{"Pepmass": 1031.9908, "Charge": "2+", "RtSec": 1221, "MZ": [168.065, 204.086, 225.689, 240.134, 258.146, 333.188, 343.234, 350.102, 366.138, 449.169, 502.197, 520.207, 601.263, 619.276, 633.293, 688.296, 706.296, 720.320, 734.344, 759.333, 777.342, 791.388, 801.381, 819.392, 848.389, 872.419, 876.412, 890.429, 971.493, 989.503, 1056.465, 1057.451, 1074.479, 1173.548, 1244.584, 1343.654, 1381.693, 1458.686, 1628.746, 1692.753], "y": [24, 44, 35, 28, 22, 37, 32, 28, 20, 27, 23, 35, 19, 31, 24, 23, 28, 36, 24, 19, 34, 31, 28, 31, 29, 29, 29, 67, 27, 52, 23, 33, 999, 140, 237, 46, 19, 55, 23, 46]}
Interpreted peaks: y3 (333.188); y6 (633.293); y7 (734.344); y8 (848.389); y10 (1074.479); y11 (1173.548); y12 (1244.584); y13 (1343.654); y14 (1458.686); y16 (1692.753); b3 (258.146); b7 (720.320); b8 (819.392); b9 (890.429); b10 (989.503); y10-H2O (1056.465); y10-NH3 (1057.451); y16-CH4SO (1628.746); b3-H2O (240.134); b8-H2O (801.381); b9-H2O (872.419); b10-H2O (971.493); internal SM[Oxidation]D (350.102); internal SM[Oxidation]DV (449.169)
Possible sequences:
#1 LSGISM[Oxidation]DVAVPENTGQDSAR - high
Chemical formula: C83H139N25O34S
Backbone bonds with an ion: 11 of 19
Protein match: Basement membrane-specific heparan sulfate proteoglycan core protein (Hspg2, Q05793)

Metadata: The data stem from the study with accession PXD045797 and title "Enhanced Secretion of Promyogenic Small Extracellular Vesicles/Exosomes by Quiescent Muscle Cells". Species of origin: Mus musculus. Recorded for this sample: strain: C2C12A2 myoblast subclone; material: small extracellular vesicles (exosomes) from culture supernatant; extract: ultracentrifugation exosome pellet, SDS-PAGE in-gel trypsin digest. Proteins were digested with trypsin. Peptides were fragmented with HCD and the spectra were recorded on Orbitrap Exploris 240.